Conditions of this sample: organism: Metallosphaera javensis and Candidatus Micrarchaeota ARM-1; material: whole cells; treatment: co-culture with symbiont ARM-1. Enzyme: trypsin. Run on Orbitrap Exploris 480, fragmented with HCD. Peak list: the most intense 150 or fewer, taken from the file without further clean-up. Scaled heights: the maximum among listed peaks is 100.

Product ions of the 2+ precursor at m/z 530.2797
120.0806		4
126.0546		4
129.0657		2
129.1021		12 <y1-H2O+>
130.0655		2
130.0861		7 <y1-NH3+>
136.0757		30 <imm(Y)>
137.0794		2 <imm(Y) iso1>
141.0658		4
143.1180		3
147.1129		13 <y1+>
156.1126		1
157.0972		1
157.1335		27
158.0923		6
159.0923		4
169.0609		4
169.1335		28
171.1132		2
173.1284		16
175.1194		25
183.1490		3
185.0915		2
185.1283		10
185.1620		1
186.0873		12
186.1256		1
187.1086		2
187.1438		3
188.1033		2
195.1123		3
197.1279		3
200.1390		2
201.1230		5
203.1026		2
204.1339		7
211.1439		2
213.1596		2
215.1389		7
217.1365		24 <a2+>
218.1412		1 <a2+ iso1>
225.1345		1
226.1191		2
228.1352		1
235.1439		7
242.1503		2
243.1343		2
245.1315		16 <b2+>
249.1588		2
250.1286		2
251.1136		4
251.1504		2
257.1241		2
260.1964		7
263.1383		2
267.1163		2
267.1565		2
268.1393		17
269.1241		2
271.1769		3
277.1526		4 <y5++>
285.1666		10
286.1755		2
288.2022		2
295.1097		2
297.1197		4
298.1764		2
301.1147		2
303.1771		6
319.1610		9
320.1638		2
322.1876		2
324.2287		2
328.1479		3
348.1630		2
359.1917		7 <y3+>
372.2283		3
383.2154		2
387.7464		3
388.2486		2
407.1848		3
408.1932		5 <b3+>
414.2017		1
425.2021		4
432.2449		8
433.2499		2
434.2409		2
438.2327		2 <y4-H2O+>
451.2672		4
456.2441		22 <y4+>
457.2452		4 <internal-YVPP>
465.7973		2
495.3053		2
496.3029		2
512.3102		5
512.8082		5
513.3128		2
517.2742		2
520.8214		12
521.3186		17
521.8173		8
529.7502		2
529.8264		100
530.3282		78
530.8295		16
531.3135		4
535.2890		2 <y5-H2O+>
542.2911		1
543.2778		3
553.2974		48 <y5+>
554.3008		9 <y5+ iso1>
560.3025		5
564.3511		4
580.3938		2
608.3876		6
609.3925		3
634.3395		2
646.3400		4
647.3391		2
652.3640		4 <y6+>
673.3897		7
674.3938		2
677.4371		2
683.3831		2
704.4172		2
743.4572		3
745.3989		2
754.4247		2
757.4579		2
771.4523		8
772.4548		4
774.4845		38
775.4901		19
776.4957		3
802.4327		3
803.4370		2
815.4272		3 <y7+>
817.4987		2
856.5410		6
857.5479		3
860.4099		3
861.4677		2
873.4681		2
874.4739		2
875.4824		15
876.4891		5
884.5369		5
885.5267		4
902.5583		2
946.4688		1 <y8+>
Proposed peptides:
* LMYVPPPDK (99%)
Theoretical neutral mass: 1058.5471 Da | Precursor error: -2.1 ppm | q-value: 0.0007 | Neutral mass: 1058.545 Da | Residues the ladder does not order: P7-D8